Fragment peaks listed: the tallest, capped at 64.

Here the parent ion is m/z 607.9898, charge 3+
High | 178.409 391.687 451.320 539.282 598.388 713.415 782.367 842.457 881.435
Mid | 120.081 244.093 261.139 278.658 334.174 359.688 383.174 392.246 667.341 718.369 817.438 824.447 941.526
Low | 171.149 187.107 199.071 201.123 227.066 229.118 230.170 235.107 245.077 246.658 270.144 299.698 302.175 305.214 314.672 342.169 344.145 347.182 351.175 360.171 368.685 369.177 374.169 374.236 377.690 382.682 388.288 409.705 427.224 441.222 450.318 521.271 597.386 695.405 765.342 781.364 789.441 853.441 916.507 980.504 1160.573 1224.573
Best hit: (tmtpro)-SM(ox)QDVVEDFK(tmtpro)
ID confidence: 99%
Modifications: a TMTpro tag on the N-terminus, oxidation on M2 and a TMTpro tag on K10 | Formula: C67[13C]14H130N14[15N]4O26S | Intensity explained: 67% | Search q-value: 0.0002 | Source protein: Keratin, type II cytoskeletal 7 (KRT7, P08729) | Species: Homo sapiens | Observed mass: 1820.948 Da | Order not fixed by the main ion series: none
Peak annotations:
| m/z | ion |
|---|---|
| 120.081 | F immonium |
| 201.123 | VE-CO internal |
| 227.066 | ED-H2O internal |
| 229.118 | VE internal |
| 244.093 | QD internal |
| 245.077 | ED internal |
| 299.698 | y2^2+ |
| 305.214 | tag ion |
| 344.145 | VED internal |
| 392.246 | b1 |
| 451.320 | y1 |
| 521.271 | b2-H2O |
| 539.282 | b2 |
| 598.388 | y2 |
| 667.341 | b3 |
| 695.405 | y3-H2O |
| 713.415 | y3 |
| 718.369 | b4-CH4SO |
| 765.342 | b4-NH3 |
| 782.367 | b4 |
| 817.438 | b5-CH4SO |
| 824.447 | y4-H2O |
| 842.457 | y4 |
| 853.441 | a5 |
| 881.435 | b5 |
| 916.507 | b6-CH4SO |
| 941.526 | y5 |
| 980.504 | b6 |
| 1160.573 | b8-CH4SO |
| 1224.573 | b8 |

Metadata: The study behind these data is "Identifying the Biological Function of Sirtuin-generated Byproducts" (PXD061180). Sample from Homo sapiens. The sample: strain: HCT116; material: cell lysate; extract: soluble fraction after 48-58 °C heat gradient; multiplexed treatments: water control, O-acetyl-ADP-ribose, ADP-ribose, nicotinamide, NAD, AMP (1 mM each). Proteins were proteolysed with trypsin. Precursors were fragmented using HCD; instrument: Orbitrap Fusion Lumos.